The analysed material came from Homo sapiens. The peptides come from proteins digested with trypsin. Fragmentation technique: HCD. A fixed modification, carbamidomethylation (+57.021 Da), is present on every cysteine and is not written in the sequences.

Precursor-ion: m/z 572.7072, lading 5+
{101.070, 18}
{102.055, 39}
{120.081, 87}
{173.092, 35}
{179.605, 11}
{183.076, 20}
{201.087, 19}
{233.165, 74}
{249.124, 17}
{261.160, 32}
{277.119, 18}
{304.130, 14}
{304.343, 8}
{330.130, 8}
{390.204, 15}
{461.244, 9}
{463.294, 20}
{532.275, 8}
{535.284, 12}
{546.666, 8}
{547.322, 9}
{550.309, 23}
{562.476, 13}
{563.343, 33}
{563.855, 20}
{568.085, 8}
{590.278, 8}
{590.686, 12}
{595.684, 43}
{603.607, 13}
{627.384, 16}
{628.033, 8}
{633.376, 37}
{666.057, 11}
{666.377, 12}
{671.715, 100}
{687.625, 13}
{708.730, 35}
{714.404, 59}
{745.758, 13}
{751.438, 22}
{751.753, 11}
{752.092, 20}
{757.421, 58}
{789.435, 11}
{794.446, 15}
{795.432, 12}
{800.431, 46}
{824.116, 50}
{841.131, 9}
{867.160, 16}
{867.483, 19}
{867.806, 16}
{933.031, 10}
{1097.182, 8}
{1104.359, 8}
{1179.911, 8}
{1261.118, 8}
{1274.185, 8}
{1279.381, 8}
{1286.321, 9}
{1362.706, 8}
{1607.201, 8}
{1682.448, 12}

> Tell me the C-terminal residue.
Lysine, written K.

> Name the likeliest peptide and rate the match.
LFEAEEQDLFRDIQSLPRNAALRK (prob. 99%)

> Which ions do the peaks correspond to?
m/z 101.070: Imm-Q
m/z 102.055: Imm-E
m/z 120.081: Imm-F
m/z 173.092: internal-EA-CO
m/z 183.076: internal-EA-H2O
m/z 201.087: internal-EA
m/z 233.165: a2
m/z 249.124: internal-FE-CO
m/z 261.160: b2
m/z 277.119: internal-FE
m/z 330.130: internal-EAE
m/z 390.204: b3
m/z 461.244: b4
m/z 463.294: y8^2
m/z 546.666: y14^3
m/z 563.343: y10^2
m/z 590.278: b5
m/z 595.684: y15^3
m/z 627.384: y11^2
m/z 633.376: y16^3
m/z 671.715: y17^3
m/z 714.404: y18^3
m/z 757.421: y19^3
m/z 800.431: y20^3
m/z 824.116: y21^3